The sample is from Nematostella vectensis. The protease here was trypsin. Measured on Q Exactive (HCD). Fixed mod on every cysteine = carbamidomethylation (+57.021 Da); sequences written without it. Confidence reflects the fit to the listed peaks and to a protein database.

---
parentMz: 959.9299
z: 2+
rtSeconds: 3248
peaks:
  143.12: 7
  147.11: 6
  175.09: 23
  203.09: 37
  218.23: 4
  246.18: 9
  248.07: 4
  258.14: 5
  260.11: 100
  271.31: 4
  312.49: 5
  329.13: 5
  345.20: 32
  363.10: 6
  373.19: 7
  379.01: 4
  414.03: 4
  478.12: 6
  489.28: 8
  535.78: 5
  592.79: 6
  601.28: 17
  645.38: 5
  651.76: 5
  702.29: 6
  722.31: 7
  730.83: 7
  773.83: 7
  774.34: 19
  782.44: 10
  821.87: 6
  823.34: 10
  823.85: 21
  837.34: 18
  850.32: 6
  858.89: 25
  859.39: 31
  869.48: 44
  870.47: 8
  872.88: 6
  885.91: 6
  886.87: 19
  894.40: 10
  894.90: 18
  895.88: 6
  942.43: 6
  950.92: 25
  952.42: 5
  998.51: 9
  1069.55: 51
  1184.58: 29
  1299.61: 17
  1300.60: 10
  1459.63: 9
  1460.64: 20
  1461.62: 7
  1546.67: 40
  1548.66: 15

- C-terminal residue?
  Lysine (K)

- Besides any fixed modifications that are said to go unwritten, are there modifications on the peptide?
  Nope.

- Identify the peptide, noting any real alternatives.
  MAGLSCDDAESHRGWVK, probability 0.99

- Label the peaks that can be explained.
  y1 at 147.11 | a2 at 175.09 | b2 at 203.09 | y2 at 246.18 | SC internal at 248.07 | GLS internal at 258.14 | b3 at 260.11 | a4 at 345.20 | SCD internal at 363.10 | b4 at 373.19 | SCDD internal at 478.12 | y4 at 489.28 | y10++ at 592.79 | y5 at 645.38 | y13++ at 773.83 | y6 at 782.44 | y14-NH3++ at 821.87 | b15++ at 837.34 | b8 at 850.32 | y15++ at 858.89 | y15++ isotope at 859.39 | y7 at 869.48 | b16++ at 886.87 | y16++ at 894.40 | y16++ isotope at 894.90 | prec-H2O++ at 950.92 | y8 at 998.51 | y9 at 1069.55 | y10 at 1184.58 | y11 at 1299.61 | y12 at 1459.63 | y13 at 1546.67

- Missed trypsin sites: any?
  1, on the C-terminal side of R13.